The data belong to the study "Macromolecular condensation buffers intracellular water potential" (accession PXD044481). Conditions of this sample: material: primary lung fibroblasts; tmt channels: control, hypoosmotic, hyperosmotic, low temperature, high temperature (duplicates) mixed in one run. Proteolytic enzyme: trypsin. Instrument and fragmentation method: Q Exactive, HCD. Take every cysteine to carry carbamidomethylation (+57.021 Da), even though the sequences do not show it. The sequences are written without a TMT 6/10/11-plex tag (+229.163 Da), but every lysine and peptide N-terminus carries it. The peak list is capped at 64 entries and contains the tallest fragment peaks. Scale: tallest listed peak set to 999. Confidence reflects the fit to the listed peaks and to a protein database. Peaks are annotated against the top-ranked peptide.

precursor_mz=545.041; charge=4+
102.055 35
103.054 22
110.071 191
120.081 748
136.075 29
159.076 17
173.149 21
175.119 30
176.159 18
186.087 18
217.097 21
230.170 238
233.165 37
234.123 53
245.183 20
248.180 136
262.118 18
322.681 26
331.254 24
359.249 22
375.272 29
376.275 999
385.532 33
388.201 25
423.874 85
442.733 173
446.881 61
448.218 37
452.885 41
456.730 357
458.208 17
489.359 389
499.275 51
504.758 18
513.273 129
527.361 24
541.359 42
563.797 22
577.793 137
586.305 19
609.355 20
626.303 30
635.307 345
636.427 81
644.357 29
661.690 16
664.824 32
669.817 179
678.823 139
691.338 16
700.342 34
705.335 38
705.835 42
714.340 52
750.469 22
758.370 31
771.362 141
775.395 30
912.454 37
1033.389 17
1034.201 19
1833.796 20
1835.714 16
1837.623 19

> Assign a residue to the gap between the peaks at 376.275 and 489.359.
The gap is 113.084, which matches leucine or isoleucine (L/I), residue mass 113.084.

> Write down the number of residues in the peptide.
14 residues in total.

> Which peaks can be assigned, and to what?
102.055 = immonium E, 110.071 = immonium H, 120.081 = immonium F, 159.076 = internal SA, 186.087 = internal AN, 230.170 = whole tag, 234.123 = internal NF-CO, 245.183 = y2++, 262.118 = internal NF, 322.681 = b3++, 359.249 = y1-NH3+, 376.275 = y1+, 385.532 = b7+++, 388.201 = b4++, 423.874 = b8+++, 448.218 = b5-NH3++, 452.885 = b9+++, 456.730 = b5++, 489.359 = y2+, 504.758 = b6-NH3++, 513.273 = b6++, 577.793 = b7++, 626.303 = b8-H2O++, 635.307 = b8++, 636.427 = y3+, 644.357 = b3+, 669.817 = b9-H2O++, 678.823 = b9++, 705.335 = b10-H2O++, 705.835 = b10-H2O++ 13C, 714.340 = b10++, 750.469 = y4+, 758.370 = b4-NH3+, 771.362 = b11++, 775.395 = b4+, 912.454 = b5+

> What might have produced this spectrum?
* REEMHLEDSANFIK 99%

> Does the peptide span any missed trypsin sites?
The sequence shows 1: after R1.

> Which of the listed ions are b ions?
b3, b4, b5, b6, b7, b8, b9, b10 and b11.